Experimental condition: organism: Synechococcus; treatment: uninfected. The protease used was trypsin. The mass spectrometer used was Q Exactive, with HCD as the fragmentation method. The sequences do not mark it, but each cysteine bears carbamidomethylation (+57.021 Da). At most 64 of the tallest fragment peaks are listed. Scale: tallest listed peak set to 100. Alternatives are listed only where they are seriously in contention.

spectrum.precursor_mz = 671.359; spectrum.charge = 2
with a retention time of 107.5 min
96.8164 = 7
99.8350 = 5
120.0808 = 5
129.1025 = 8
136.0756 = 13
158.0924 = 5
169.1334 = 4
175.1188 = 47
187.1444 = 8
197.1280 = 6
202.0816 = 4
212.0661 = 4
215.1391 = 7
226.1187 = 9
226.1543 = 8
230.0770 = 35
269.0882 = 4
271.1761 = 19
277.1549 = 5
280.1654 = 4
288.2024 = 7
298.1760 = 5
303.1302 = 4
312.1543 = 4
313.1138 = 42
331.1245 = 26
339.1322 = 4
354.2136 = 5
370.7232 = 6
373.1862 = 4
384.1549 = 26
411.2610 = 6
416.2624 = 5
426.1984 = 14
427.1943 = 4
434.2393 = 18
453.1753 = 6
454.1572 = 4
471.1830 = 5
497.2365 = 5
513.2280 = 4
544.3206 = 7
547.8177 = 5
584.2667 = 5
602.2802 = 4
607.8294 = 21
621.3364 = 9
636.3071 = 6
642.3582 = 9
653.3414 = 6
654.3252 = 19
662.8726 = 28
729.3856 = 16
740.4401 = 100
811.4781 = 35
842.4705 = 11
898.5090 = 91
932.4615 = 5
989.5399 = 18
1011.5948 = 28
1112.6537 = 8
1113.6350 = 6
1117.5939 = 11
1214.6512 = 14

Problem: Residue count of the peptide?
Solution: 12 residues in total.

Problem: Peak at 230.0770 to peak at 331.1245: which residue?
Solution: gap=101.0475; residue=threonine (T); residue mass=101.0477

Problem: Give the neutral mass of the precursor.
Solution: 1340.703 Da, where the mass equals 2 times (m/z − 1.00728).

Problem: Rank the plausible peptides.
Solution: NDTLSAPVQQLR (confidence 0.99)

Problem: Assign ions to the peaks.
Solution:
| m/z | ion |
|---|---|
| 175.12 | y1+ |
| 288.20 | y2+ |
| 416.26 | y3+ |
| 544.32 | y4+ |
| 740.44 | y6+ |
| 370.72 | y6++ |
| 811.48 | y7+ |
| 898.51 | y8+ |
| 1011.59 | y9+ |
| 230.08 | b2+ |
| 331.12 | b3+ |
| 602.28 | b6+ |
| 158.09 | y1-NH3+ |
| 271.18 | y2-NH3+ |
| 547.82 | y10-H2O++ |
| 212.07 | b2-H2O+ |
| 313.11 | b3-H2O+ |
| 426.20 | b4-H2O+ |
| 513.23 | b5-H2O+ |
| 584.27 | b6-H2O+ |
| 202.08 | a2+ |
| 303.13 | a3+ |
| 169.13 | internal PV-CO |
| 187.14 | internal TL-CO |
| 197.13 | internal PV |
| 215.14 | internal TL |
Likely interfering peptide: KPQFLSPEQIR (2+), giving b2+ 226.15, b3+ 354.21, y5+ 642.36, y6+ 729.39, y7+ 842.47, y8+ 989.54, y9+ 1117.59, y10+ 1214.65